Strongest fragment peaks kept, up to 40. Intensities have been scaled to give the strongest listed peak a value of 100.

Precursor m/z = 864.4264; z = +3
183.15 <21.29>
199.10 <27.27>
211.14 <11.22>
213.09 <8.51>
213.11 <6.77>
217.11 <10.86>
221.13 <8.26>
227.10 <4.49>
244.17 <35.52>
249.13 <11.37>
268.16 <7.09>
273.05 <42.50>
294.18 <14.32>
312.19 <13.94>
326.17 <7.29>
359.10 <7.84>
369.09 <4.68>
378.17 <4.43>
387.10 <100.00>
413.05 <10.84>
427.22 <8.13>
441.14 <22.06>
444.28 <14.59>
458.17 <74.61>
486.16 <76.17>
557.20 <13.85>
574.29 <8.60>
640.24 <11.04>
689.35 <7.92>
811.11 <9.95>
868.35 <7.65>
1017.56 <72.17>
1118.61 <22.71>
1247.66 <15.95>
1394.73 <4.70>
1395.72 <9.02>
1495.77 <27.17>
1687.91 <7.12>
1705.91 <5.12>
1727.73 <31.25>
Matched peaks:
387.10 → b3
486.16 → b4
458.17 → a4
1017.56 → y9
273.05 → b2
244.17 → y2
1495.77 → y13
1118.61 → y10
183.15 → int. PI-28
1247.66 → y11
444.28 → y4
294.18 → int. PIT-18
312.19 → int. PIT
557.20 → b5
211.14 → int. PI
640.24 → b6-18
574.29 → int. PESFI
213.09 → int. DP
427.22 → int. TLDP
689.35 → y12-17^2+
359.10 → a3
868.35 → b8-18
326.17 → int. LDP
1687.91 → y15-18
1705.91 → y15
1394.73 → y12
369.09 → b3-18
227.10 → int. PE
378.17 → int. TFE
Best match: C(+39.99)ENVATLDPITFETPESFISLPK - 75%
Neutral mass: 2590.257 Da

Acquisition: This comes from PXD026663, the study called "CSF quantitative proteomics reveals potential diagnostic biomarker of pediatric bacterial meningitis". The sample was taken from Homo sapiens. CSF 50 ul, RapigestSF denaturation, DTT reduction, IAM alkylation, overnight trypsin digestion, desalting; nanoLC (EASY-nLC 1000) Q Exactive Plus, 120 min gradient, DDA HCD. Recorded for this sample: material: cerebrospinal fluid. The proteins were cleaved with trypsin. Note that fragments of known charge are reported as if singly charged.